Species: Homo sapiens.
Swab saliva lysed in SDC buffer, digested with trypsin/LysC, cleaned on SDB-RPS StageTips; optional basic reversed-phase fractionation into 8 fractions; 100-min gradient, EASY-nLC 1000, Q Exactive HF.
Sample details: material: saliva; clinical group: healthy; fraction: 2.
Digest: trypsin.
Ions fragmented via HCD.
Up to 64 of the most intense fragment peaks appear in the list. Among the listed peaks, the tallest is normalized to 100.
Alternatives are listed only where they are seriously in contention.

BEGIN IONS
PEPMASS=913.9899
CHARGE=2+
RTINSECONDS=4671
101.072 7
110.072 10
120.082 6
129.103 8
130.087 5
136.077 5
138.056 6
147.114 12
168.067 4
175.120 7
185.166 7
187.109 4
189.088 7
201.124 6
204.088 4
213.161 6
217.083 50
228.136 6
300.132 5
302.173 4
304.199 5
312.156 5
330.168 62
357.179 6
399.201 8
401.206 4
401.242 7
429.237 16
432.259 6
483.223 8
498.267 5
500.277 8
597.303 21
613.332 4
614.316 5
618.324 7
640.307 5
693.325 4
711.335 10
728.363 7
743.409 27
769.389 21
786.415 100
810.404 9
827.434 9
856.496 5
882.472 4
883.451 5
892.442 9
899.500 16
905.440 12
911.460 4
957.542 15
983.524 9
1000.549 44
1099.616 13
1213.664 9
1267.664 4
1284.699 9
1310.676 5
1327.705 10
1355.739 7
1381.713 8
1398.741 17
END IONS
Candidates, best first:
* SELVANNVTLPAGEQ[Deamidated]RK (98%)
Chemical formula: C77H131N23O28; Mass error: +6.5 ppm; Bonds covered: 12 of 16; Protein: Lamina-associated polypeptide 2, isoform alpha (TMPO, P42166); Species: Homo sapiens
Annotation: y1-H2O at 129.103; y1-NH3 at 130.087; y1 at 147.114; int LV-CO at 185.166; a2 at 189.088; int VT at 201.124; int LV at 213.161; b2 at 217.083; int ANN at 300.132; a3 at 302.173; b3-H2O at 312.156; b3 at 330.168; int VANN at 399.201; a4 at 401.242; b4 at 429.237; y3 at 432.259; b5 at 500.277; b6 at 614.316; y5 at 618.324; int PAGEQ[Deamidated]R at 640.307; b7-NH3 at 711.335; b7 at 728.363; y7-NH3 at 769.389; y7 at 786.415; b8-NH3 at 810.404; b8 at 827.434; y8-NH3 at 882.472; y8 at 899.500; b9-NH3 at 911.460; y9-NH3 at 983.524; y9 at 1000.549; y10 at 1099.616; y11 at 1213.664; y12-NH3 at 1310.676; y12 at 1327.705; y13-NH3 at 1381.713; y13 at 1398.741